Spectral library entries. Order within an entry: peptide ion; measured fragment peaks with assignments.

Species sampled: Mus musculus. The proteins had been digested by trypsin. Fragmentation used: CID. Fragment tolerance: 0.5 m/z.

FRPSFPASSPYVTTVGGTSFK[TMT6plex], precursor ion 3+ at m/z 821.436
523.50;1000 y2
810.78;862
807.58;651
961.81;616
610.51;601 y3
848.23;576 b16++
927.31;549 b18++
970.81;538 b19++
768.56;521 y5
761.14;450 b14-H2O++
918.42;448
376.28;424 y1
801.33;420
769.75;383
802.10;370
1044.38;368 b20++
1035.76;329
808.65;324
956.88;323
711.56;316 y4
876.88;296
805.61;289
809.71;283
750.56;254 y5-H2O
839.28;251
922.96;240
770.61;240
781.42;239
803.54;228 b7
826.54;219
524.53;213 y2 isotope
752.67;213
971.55;212
953.28;211
669.39;194
924.67;183 y7
868.33;179
788.59;178
939.78;176
962.71;175
1026.69;172
811.49;171
719.65;168 b13++
743.80;165 y12++
812.94;164
825.61;159 y6
611.51;146 y3 isotope
1034.95;139
761.87;138
925.79;137 y7 isotope
751.83;136
910.91;135
907.63;134 y7-NH3
906.63;133 y7-H2O
858.88;133
952.47;131
712.58;130 y4 isotope
635.46;130 b5
792.25;128
783.88;125
928.24;124
909.94;123
849.07;123
806.64;116
Confidence in the match: secure, 99%

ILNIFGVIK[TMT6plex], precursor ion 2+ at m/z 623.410
489.41;1000 y2
376.28;852 y1
645.59;633 y4
792.66;603 y5
740.55;485 b7-NH3
738.02;260
757.49;252 b7
605.32;252
601.42;248 b5
614.58;211 precursor-H2O++
426.35;204 a4
870.56;203 b8
853.53;193 b8-NH3
369.21;156
611.76;150
454.28;139 b4
588.50;139 y3
584.47;138 b5-NH3
341.24;126 b3
684.14;125
664.14;119
642.94;118
693.08;118
377.26;117 y1 isotope
741.48;117 b7-NH3 isotope
705.49;115
658.56;109 b6
472.05;104
551.04;102
510.30;99 y7++
657.08;87
747.30;86
578.37;86
416.25;83
557.94;79
686.28;79
793.63;75 y5 isotope
488.21;73
592.03;72
779.63;70
576.62;69
790.48;68
739.82;68
609.51;68
605.95;67
499.47;67
688.73;66
672.02;62
573.61;61
540.03;60
602.38;58 b5 isotope
586.11;58
590.20;56
375.33;56
762.19;55
682.42;55
571.52;51 y3-NH3
732.97;51
473.09;50
575.13;49
570.28;48
575.82;48
1019.62;48 y7
812.44;48
Confidence in the match: secure, 99%

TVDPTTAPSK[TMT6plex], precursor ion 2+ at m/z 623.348
560.39;1000 y3
686.36;627 b7
605.36;556
465.77;426 y7++
507.18;376
523.24;288
457.02;262
631.61;231
376.34;199 y1
581.17;186
668.31;183 b7-H2O
409.16;172
601.74;170
508.48;162
471.35;161
502.97;151
550.42;147
709.69;134
382.30;130
597.47;130
516.93;129
506.39;116
615.24;112 b6
687.36;107 b7 isotope
600.83;102
590.79;99
606.33;97
819.00;96
561.33;96 y3 isotope
607.53;93
930.84;91
468.26;90
525.24;90
681.79;89
603.33;87
540.41;86
613.90;86
324.67;85
505.25;85
902.40;79
604.54;75
489.52;73
514.35;72 b5
612.84;71
475.14;71
513.40;70
317.05;64
417.14;64
614.61;63
320.88;61
933.60;60
566.83;59
403.17;58
576.46;58
772.27;54
870.41;53 b9
1015.97;52
856.80;52
450.30;51
871.48;51
553.09;50
473.87;49
1032.99;46
754.83;46
Confidence in the match: secure, 99%